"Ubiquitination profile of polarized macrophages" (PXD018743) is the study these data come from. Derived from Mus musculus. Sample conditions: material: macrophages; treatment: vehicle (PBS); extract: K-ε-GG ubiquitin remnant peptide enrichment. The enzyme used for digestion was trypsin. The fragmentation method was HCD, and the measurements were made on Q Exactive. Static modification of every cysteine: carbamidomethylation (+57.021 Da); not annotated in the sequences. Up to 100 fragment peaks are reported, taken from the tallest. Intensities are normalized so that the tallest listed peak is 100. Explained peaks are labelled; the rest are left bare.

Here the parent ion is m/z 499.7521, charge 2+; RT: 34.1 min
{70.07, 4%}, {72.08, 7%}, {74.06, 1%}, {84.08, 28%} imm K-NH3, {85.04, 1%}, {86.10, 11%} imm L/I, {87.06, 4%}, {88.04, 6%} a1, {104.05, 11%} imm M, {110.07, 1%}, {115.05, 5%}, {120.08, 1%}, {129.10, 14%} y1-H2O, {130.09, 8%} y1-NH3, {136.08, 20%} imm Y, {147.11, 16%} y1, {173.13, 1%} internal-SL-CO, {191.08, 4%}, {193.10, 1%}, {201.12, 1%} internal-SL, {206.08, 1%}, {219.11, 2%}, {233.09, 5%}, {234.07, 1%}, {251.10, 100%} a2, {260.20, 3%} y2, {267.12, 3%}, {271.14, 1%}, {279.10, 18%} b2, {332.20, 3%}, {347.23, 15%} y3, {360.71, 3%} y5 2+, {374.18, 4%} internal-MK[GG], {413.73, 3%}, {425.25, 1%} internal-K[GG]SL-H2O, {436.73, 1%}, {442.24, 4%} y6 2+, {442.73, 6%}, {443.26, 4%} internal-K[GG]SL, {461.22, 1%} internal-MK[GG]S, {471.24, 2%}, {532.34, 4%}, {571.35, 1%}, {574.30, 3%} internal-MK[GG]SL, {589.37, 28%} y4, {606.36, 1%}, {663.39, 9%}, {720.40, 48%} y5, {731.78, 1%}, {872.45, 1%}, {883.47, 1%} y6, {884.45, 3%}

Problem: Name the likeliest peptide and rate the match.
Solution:
#1 DYMK[GG]SLK (prob. 99%)

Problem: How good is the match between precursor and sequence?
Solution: The calculated value is m/z 499.7524, and the resulting error is -0.6 ppm.

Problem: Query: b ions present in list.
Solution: b2.

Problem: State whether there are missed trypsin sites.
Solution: Zero.

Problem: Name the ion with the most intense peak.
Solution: That peak, m/z 251.10, is a2: the first 2 residues (DY), charge 1+, minus CO.